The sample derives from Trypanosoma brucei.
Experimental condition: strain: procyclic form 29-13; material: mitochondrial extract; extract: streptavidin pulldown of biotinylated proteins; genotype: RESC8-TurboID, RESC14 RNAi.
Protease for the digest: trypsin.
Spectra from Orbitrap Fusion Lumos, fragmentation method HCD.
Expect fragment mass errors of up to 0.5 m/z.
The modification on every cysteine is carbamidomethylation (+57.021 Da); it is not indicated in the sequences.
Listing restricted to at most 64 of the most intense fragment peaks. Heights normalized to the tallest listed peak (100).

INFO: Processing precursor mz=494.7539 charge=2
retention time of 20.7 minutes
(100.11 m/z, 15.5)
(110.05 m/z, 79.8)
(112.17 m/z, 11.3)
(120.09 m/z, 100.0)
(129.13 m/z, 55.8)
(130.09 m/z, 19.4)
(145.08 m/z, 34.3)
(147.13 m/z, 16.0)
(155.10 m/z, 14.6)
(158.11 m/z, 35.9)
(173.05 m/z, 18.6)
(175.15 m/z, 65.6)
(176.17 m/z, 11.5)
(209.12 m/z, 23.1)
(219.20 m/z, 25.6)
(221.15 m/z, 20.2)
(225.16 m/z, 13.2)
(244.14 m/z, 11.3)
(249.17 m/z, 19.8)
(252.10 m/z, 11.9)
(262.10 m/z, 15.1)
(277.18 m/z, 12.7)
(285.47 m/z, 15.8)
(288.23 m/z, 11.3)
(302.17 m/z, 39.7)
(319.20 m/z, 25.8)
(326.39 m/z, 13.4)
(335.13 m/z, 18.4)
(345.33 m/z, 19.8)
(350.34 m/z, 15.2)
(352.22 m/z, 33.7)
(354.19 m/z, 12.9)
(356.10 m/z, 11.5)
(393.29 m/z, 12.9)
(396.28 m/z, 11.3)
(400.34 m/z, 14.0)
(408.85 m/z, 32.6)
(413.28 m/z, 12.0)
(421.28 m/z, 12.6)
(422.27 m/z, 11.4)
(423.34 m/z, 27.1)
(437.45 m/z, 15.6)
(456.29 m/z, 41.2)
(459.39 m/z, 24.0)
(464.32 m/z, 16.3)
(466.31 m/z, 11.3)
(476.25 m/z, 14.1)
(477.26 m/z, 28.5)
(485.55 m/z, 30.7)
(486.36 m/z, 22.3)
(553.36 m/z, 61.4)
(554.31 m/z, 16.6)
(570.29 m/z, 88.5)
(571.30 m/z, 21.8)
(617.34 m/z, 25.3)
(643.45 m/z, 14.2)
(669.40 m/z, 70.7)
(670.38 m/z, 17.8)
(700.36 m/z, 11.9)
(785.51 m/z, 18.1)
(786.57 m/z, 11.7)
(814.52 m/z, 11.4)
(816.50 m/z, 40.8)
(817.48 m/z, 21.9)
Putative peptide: ATFVNHSGR
Confidence: 0.99
Other contenders: -
Chemical formula: C42H65N15O13
Residues the ladder does not order: S7-G8
Peak annotations:
(100.11 m/z, 15.5) "?"
(110.05 m/z, 79.8) "Imm-H"
(112.17 m/z, 11.3) "?"
(120.09 m/z, 100.0) "Imm-F"
(129.13 m/z, 55.8) "?"
(130.09 m/z, 19.4) "?"
(145.08 m/z, 34.3) "a2"
(147.13 m/z, 16.0) "?"
(155.10 m/z, 14.6) "b2-H2O"
(158.11 m/z, 35.9) "y1-NH3"
(173.05 m/z, 18.6) "b2"
(175.15 m/z, 65.6) "y1"
(176.17 m/z, 11.5) "?"
(209.12 m/z, 23.1) "?"
(219.20 m/z, 25.6) "?"
(221.15 m/z, 20.2) "?"
(225.16 m/z, 13.2) "?"
(244.14 m/z, 11.3) "?"
(249.17 m/z, 19.8) "?"
(252.10 m/z, 11.9) "?"
(262.10 m/z, 15.1) "?"
(277.18 m/z, 12.7) "?"
(285.47 m/z, 15.8) "?"
(288.23 m/z, 11.3) "?"
(302.17 m/z, 39.7) "b3-H2O"
(319.20 m/z, 25.8) "y3"
(326.39 m/z, 13.4) "?"
(335.13 m/z, 18.4) "?"
(345.33 m/z, 19.8) "?"
(350.34 m/z, 15.2) "?"
(352.22 m/z, 33.7) "?"
(354.19 m/z, 12.9) "?"
(356.10 m/z, 11.5) "?"
(393.29 m/z, 12.9) "?"
(396.28 m/z, 11.3) "?"
(400.34 m/z, 14.0) "?"
(408.85 m/z, 32.6) "y7++"
(413.28 m/z, 12.0) "?"
(421.28 m/z, 12.6) "?"
(422.27 m/z, 11.4) "?"
(423.34 m/z, 27.1) "?"
(437.45 m/z, 15.6) "?"
(456.29 m/z, 41.2) "y4"
(459.39 m/z, 24.0) "y8++"
(464.32 m/z, 16.3) "?"
(466.31 m/z, 11.3) "?"
(476.25 m/z, 14.1) "?"
(477.26 m/z, 28.5) "?"
(485.55 m/z, 30.7) "prec-H2O++"
(486.36 m/z, 22.3) "?"
(553.36 m/z, 61.4) "?"
(554.31 m/z, 16.6) "?"
(570.29 m/z, 88.5) "y5"
(571.30 m/z, 21.8) "y5 isotope"
(617.34 m/z, 25.3) "?"
(643.45 m/z, 14.2) "?"
(669.40 m/z, 70.7) "y6"
(670.38 m/z, 17.8) "?"
(700.36 m/z, 11.9) "?"
(785.51 m/z, 18.1) "?"
(786.57 m/z, 11.7) "?"
(814.52 m/z, 11.4) "b8"
(816.50 m/z, 40.8) "y7"
(817.48 m/z, 21.9) "y7 isotope"